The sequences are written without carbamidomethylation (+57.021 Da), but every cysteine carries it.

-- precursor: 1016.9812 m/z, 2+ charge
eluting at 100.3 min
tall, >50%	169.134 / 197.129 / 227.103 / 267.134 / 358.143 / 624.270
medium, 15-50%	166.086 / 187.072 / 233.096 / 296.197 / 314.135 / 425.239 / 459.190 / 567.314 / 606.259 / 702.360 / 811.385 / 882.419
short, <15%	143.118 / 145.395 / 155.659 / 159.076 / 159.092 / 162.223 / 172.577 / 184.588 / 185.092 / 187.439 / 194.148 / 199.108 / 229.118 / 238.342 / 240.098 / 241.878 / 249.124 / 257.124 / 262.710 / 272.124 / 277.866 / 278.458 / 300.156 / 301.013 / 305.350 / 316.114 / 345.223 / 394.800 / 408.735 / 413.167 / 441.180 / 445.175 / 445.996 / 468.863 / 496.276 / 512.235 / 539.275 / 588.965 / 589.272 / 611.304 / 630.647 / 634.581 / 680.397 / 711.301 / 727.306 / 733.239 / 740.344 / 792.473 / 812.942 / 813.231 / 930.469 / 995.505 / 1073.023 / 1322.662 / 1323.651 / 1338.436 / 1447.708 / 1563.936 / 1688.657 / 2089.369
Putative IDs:
#1 DAEPVVEAALQQASPEMTF	0.99
Matched intensity: 50%; Backbone bonds with an ion: 13 of 18; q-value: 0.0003; Neutral mass: 2031.948 Da; Residues the ladder does not order: D1-A2, Q11-A13, P15-M17
Fragment matches: y5 624.270, int. PEM 358.143, y2 267.134, b2 187.072, b9 882.419, int. EPVV 425.239, int. PVV 296.197, y1 166.086, int. SPE 314.135, int. PEMT 459.190, int. PVVEAA 567.314, y5-H2O 606.259, b8 811.385, y6 711.301, b7 740.344, int. PVVEA 496.276, b6 611.304, b3 316.114, a2 159.076, b5 512.235, b10 995.505, int. VEA 300.156, y2-H2O 249.124, b4 413.167, int. EAA 272.124, b13 1322.662, int. SPEM 445.175

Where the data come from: The digest was prepared with trypsin. Data were collected on Q Exactive.